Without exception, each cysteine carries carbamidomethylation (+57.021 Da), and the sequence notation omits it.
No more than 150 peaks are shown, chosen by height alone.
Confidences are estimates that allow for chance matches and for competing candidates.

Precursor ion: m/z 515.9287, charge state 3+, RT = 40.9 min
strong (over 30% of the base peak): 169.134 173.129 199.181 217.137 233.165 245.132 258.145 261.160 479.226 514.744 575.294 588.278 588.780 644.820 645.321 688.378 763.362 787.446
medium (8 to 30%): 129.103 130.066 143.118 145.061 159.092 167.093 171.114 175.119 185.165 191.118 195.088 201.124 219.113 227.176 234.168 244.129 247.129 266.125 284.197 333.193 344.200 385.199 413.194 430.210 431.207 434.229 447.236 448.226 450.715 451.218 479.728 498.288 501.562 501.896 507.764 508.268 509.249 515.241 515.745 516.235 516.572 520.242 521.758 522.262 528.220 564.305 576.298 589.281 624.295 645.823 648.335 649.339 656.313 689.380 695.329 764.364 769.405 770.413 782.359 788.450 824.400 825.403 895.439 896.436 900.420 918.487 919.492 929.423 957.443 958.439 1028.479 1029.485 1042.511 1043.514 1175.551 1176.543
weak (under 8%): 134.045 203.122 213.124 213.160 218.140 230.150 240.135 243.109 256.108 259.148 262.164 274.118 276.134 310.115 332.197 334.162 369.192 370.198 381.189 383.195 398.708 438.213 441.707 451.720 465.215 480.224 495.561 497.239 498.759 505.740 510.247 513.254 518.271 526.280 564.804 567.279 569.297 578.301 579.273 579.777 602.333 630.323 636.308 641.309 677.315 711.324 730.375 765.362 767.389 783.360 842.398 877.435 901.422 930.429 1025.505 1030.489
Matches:
  SGIIFAGHDKWSLD: confident, 99%
Cleavages seen: 12 of 13; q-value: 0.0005; Source protein: Limbic system-associated membrane protein (LSAMP, Q13449); Organism: Homo sapiens; Measured neutral mass: 1544.764 Da; Residues whose order the peaks leave open: S1-G2
Matched peaks: 134.045 y1, 145.061 b2, 159.092 Imm-W, 230.150 a3, 240.135 b3-H2O, 247.129 y2, 258.145 b3, 259.148 b3 isotope, 266.125 internal-AGH, 276.134 internal-FAG, 284.197 internal-GII, 310.115 internal-GHD, 332.197 internal-IFA, 334.162 y3, 381.189 internal-HDK, 413.194 internal-FAGH, 430.210 internal-DKW, 438.213 internal-GHDK, 441.707 y7-H2O++, 450.715 y7++, 451.218 y7++ isotope, 451.720 y7++ 2nd isotope, 479.226 y8++, 479.728 y8++ isotope, 505.740 y9-H2O++, 520.242 y4, 579.273 y10-H2O++, 579.777 y10-H2O++ isotope, 588.278 y10++, 588.780 y10++ isotope, 589.281 y10++ 2nd isotope, 630.323 y5-H2O, 636.308 y11-NH3++, 644.820 y11++, 645.321 y11++ isotope, 645.823 y11++ 2nd isotope, 648.335 y5, 649.339 y5 isotope, 763.362 y6, 764.364 y6 isotope, 765.362 y6 2nd isotope, 900.420 y7, 901.422 y7 isotope, 957.443 y8, 958.439 y8 isotope, 1028.479 y9, 1029.485 y9 isotope, 1030.489 y9 2nd isotope, 1175.551 y10

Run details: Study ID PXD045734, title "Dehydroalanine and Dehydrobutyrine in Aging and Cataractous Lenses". The biological material was derived from Homo sapiens. The sample: material: lens fiber cells; extract: urea-insoluble fraction. The protein sample was treated with trypsin for digestion. How were the spectra acquired? On Q Exactive, using HCD.